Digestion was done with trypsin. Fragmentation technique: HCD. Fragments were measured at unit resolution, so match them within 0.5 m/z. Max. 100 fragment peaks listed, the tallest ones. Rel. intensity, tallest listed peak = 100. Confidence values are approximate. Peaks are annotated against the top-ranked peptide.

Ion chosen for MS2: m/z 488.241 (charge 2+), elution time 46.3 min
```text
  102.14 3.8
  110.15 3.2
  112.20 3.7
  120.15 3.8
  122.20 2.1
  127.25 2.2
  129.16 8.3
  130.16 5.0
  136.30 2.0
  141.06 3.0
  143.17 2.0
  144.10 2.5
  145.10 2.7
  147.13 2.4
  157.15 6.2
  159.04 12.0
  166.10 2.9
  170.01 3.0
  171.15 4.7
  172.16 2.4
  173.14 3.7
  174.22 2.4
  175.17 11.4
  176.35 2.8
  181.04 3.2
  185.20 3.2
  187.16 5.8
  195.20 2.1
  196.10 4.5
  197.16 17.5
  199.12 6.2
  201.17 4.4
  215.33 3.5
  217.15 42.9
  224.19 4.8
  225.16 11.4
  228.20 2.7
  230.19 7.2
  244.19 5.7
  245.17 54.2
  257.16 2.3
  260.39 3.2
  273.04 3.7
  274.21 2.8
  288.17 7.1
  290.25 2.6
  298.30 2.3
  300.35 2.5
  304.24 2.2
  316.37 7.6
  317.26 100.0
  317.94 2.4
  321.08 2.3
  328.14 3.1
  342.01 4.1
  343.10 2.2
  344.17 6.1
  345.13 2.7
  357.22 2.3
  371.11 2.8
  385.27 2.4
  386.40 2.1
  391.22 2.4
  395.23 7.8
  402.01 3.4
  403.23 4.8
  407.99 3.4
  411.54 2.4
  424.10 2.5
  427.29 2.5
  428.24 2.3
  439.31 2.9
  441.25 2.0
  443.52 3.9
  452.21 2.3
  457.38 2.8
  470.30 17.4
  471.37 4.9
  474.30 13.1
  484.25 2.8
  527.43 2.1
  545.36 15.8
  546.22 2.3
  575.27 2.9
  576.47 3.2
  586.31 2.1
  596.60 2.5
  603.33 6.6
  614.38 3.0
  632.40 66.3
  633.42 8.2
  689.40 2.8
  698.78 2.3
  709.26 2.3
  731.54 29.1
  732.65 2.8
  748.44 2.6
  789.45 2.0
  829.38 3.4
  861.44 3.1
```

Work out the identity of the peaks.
{"175.17": "y1", "290.25": "y2", "474.30": "y4", "545.36": "y5", "632.40": "y6", "731.54": "y7", "245.17": "b2", "344.17": "b3", "157.15": "y1-H2O", "385.27": "y3-H2O", "614.38": "y6-H2O", "484.25": "b5-H2O", "217.15": "a2", "546.22": "y5 iso1", "633.42": "y6 iso1", "732.65": "y7 iso1"}

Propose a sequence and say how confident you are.
DEVSAALDR (99%)